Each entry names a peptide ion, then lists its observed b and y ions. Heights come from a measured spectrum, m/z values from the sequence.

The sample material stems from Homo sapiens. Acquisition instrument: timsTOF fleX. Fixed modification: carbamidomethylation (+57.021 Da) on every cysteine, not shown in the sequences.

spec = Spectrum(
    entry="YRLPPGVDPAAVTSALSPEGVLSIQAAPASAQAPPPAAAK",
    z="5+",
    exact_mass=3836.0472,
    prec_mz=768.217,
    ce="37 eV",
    peakList=[(569.306,590,"b11^2+"),(651.382,614,"y7"),(848.457,686,"b17^2+"),(850.478,144,"y9"),(898.478,132,"b8"),(921.515,554,"y10"),(961.505,541,"b19^2+"),(1008.547,277,"y11"),(1039.549,999,"b21^2+"),(1066.568,120,"b10"),(1071.581,132,"y23^2+"),(1079.584,337,"y12"),(1096.092,602,"b22^2+"),(1137.605,265,"b11"),(1139.608,638,"b23^2+"),(1176.637,554,"y13")]
)

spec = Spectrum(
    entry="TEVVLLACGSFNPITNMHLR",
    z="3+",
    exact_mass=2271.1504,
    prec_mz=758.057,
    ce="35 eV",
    peakList=[(865.927,777,"y15^2+"),(922.469,904,"y16^2+"),(943.492,999,"b9"),(972.003,809,"y17^2+"),(981.530,967,"y8"),(1021.537,412,"y18^2+"),(1095.573,206,"y9")]
)

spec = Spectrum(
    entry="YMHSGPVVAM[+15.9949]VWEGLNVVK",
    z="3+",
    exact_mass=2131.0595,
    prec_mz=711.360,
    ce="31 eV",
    peakList=[(629.398,228,"y6"),(631.334,806,"y11^2+"),(871.413,596,"b8"),(894.416,736,"b16^2+"),(942.450,596,"b9"),(943.950,841,"b17^2+"),(944.520,999,"y8"),(1043.588,491,"y9"),(1089.486,596,"b10")]
)

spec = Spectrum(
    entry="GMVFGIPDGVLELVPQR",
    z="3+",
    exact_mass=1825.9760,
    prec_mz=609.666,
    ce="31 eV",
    peakList=[(612.383,569,"y5"),(854.509,153,"y7"),(874.413,999,"b9"),(973.481,319,"b10"),(1010.599,305,"y9"),(1125.626,139,"y10"),(1215.608,652,"b12")]
)

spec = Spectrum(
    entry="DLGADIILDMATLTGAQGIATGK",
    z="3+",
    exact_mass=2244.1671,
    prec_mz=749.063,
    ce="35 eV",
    peakList=[(802.442,91,"y9"),(811.456,227,"b8"),(903.489,509,"y10"),(926.483,463,"b9"),(1016.573,554,"y11"),(1057.523,999,"b10"),(1117.621,509,"y12"),(1188.658,563,"y13")]
)

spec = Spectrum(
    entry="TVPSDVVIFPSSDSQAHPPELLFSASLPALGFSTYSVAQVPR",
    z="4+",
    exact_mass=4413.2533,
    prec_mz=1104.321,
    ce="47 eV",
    peakList=[(656.338,620,"y12^2+"),(919.500,500,"y8"),(1020.547,696,"y9"),(1055.577,166,"b10"),(1106.094,151,"y21^2+"),(1107.579,999,"y10")]
)

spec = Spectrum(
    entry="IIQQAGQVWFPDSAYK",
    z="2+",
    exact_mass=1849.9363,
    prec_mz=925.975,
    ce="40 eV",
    peakList=[(583.272,182,"y5"),(827.393,400,"y7"),(838.478,570,"b8"),(1013.473,999,"y8"),(1024.557,558,"b9"),(1112.541,282,"y9"),(1171.626,405,"b10"),(1297.621,329,"y11")]
)

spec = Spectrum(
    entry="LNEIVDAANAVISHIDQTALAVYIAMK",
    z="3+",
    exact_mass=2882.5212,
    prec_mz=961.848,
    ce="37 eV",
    peakList=[(908.527,763,"y8"),(937.016,153,"y17^2+"),(952.989,444,"b18^2+"),(972.535,569,"y18^2+"),(979.565,472,"y9"),(988.508,638,"b19^2+"),(1011.511,930,"b10"),(1029.556,680,"y19^2+"),(1045.050,541,"b20^2+"),(1065.075,375,"y20^2+"),(1080.568,999,"b21^2+"),(1158.107,999,"y22^2+"),(1207.641,139,"y23^2+"),(1208.671,680,"y11")]
)

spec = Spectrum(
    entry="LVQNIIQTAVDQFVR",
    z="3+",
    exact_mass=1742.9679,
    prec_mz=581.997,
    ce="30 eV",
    peakList=[(664.341,261,"y5"),(834.447,183,"y7"),(910.536,124,"b8"),(935.495,999,"y8"),(981.573,84,"b9"),(1063.553,369,"y9")]
)